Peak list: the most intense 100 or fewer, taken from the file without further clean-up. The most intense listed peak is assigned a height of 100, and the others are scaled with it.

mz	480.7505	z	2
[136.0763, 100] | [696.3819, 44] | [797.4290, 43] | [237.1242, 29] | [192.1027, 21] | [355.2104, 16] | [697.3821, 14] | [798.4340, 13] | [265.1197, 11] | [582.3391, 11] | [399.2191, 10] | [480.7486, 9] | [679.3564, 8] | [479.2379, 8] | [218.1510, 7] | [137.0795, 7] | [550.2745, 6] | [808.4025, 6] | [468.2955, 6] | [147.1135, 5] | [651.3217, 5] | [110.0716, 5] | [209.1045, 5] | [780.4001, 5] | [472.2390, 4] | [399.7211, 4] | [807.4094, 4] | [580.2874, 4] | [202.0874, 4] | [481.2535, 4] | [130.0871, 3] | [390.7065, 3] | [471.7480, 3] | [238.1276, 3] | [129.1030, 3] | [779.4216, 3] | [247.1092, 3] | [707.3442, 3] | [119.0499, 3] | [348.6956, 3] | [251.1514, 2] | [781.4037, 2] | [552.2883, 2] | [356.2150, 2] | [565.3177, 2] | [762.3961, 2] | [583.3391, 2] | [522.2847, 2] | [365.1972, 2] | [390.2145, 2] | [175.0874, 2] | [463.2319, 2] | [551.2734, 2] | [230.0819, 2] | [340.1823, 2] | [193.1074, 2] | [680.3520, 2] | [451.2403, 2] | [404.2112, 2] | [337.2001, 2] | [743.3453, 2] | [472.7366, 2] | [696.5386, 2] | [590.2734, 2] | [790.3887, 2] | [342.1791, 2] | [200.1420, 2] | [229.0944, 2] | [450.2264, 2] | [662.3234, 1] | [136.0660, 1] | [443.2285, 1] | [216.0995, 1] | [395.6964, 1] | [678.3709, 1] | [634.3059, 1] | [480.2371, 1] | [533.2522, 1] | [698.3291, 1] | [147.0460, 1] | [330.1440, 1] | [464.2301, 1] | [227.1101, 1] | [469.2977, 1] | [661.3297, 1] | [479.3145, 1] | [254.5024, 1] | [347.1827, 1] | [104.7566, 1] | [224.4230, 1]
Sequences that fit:
- YTNNLHAK (0.99)
Calculated mass: 959.4825 Da | Share of listed intensity explained: 81% | Cleavages seen: 7 of 7 | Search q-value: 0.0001 | Protein: Rubredoxin-like domain-containing protein (SAMN02745219_03240, A0A1M6LTJ8) | Neutral mass: 959.486 Da | Order not fixed by the main ion series: none
Interpreted peaks: 110.0716: immonium H | 129.1030: y(1)-18 | 130.0871: y(1)-17 | 136.0763: immonium Y | 137.0795: immonium Y iso1 | 147.1135: y(1) | 200.1420: y(2)-18 | 209.1045: int HA | 216.0995: int TN | 218.1510: y(2) | 229.0944: int NN | 237.1242: a(2) | 238.1276: a(2) iso1 | 247.1092: b(2)-18 | 251.1514: int LH | 265.1197: b(2) | 330.1440: int TNN | 337.2001: y(3)-18 | 340.1823: y(6)-17(2+) | 342.1791: int NNL | 348.6956: y(6)(2+) | 355.2104: y(3) | 356.2150: y(3) iso1 | 365.1972: int NLH | 390.2145: y(7)-18(2+) | 390.7065: y(7)-17(2+) | 399.2191: y(7)(2+) | 399.7211: y(7)(2+) iso1 | 443.2285: int TNNL | 468.2955: y(4) | 469.2977: y(4) iso1 | 471.7480: parent-18(2+) | 472.2390: parent-17(2+) | 472.7366: parent-17(2+) iso1 | 479.2379: int NNLH | 480.2371: int NNLH iso1 | 480.7486: parent(2+) | 481.2535: parent(2+) iso1 | 565.3177: y(5)-17 | 582.3391: y(5) | 583.3391: y(5) iso1 | 679.3564: y(6)-17 | 696.3819: y(6) | 697.3821: y(6) iso1 | 743.3453: b(6) | 779.4216: y(7)-18 | 780.4001: y(7)-17 | 781.4037: y(7)-17 iso1 | 797.4290: y(7) | 798.4340: y(7) iso1

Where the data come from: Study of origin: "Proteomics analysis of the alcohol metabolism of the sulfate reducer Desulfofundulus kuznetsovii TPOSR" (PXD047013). Sample origin: Desulfofundulus sp. TPOSR. The study asks which enzymes a newly isolated thermophilic sulfate reducer uses to oxidise methanol, since its methyl transferase operon is incomplete. Cells were grown with sulfate and methanol, ethanol or lactate as electron donor, in medium with or without cobalt and vitamin B12, and whole-cell proteomes were compared by label-free quantification. The sample: strain: TPOSR (DSM 110707); genome: GCF_011393055.1; material: cells; treatment: lactate (20 mM) as electron donor; time: mid-exponential phase. Cleavage enzyme: trypsin. Fragmentation: HCD; instrument: Orbitrap Exploris 480.